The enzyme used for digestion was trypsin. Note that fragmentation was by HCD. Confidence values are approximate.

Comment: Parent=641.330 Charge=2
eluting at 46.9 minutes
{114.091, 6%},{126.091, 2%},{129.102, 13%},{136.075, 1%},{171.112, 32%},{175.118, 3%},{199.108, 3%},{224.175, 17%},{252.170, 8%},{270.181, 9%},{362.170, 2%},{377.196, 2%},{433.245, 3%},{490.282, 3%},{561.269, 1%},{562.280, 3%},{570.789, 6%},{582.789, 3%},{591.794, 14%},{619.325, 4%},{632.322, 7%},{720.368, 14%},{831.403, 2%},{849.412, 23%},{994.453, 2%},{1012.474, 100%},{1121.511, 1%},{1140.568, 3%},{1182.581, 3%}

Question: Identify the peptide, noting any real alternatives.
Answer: [Acetyl]-VKYETELAMR
How sure: 99%

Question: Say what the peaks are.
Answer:
| m/z | ion |
|---|---|
| 114.091 | a1+ |
| 136.075 | immonium Y |
| 175.118 | y1+ |
| 252.170 | b2-H2O+ |
| 270.181 | b2+ |
| 377.196 | y3+ |
| 433.245 | b3+ |
| 490.282 | y4+ |
| 562.280 | b4+ |
| 570.789 | y9++ |
| 619.325 | y5+ |
| 632.322 | prec-H2O++ |
| 720.368 | y6+ |
| 831.403 | y7-H2O+ |
| 849.412 | y7+ |
| 994.453 | y8-H2O+ |
| 1012.474 | y8+ |
| 1140.568 | y9+ |

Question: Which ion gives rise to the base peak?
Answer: The peak at m/z 1012.474 is y8+: the last 8 residues (YETELAMR), charge 1+.

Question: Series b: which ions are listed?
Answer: b2, b3 and b4.

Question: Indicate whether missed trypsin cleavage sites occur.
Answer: Uncut after K2; total 1.

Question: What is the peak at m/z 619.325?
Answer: The ion at m/z 619.325 is y5+, corresponding to the last 5 residues (ELAMR), charge 1+.